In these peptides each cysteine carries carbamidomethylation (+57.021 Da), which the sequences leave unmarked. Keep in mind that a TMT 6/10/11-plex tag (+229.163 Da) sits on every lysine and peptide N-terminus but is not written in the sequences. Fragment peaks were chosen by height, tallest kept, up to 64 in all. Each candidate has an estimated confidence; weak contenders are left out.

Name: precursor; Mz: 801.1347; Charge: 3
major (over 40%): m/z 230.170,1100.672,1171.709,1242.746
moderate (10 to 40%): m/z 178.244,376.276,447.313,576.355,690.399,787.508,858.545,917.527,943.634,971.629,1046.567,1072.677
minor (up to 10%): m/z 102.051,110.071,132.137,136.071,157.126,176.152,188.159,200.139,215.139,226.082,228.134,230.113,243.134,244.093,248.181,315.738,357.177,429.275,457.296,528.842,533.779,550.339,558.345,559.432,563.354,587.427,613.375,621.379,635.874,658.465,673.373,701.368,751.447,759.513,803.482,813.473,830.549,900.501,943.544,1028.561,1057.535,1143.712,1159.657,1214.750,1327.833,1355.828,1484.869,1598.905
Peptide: KAEALEAAIENLNEAK
Confidence in the match: high, 99%
PTMs: only the fixed ones | Formula: C97[13C]12H184N23[15N]3O33 | Calculated monoisotopic mass: 2400.3833 Da | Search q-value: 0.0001 | Protein match: Anaphase-promoting complex subunit 5 (ANAPC5, Q9UJX4) | Location: 683-698 | Organism: Homo sapiens | Precursor neutral mass: 2400.382 Da
Marked peaks:
int. NL-CO: 200.139
int. LE-CO: 215.139
int. EN-H2O: 226.082
int. NL: 228.134
whole tag: 230.170
int. LE: 243.134
int. EN: 244.093
int. IEN: 357.177
y1: 376.276
y2: 447.313
y3-H2O: 558.345
a1: 559.432
y3: 576.355
b1: 587.427
b2: 658.465
y4-NH3: 673.373
y4: 690.399
a3: 759.513
b3: 787.508
y5: 803.482
a4: 830.549
b4: 858.545
y6-NH3: 900.501
y6: 917.527
a5: 943.634
b5: 971.629
y7-H2O: 1028.561
y7: 1046.567
a6: 1072.677
b6: 1100.672
a7: 1143.712
y8: 1159.657
b7: 1171.709
a8: 1214.750
b8: 1242.746
a9: 1327.833
b9: 1355.828
b10: 1484.869
b11: 1598.905

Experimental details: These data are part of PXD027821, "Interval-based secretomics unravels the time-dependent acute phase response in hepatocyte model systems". The sample is from Homo sapiens. The study measures time-resolved protein secretion of the hepatocyte cell lines HepG2 and HepaRG after acute-phase stimulation with IL1b or IL6, using short serum-free collection windows over several days. It also tests ADAM and matrix metalloprotease inhibitors, such as TAPI-0, for their effect on cell surface shedding. Samples were multiplexed with TMT labels. The sample: material: secretome (cell culture supernatant). The digesting enzyme was trypsin. Mass spectrometer: Q Exactive.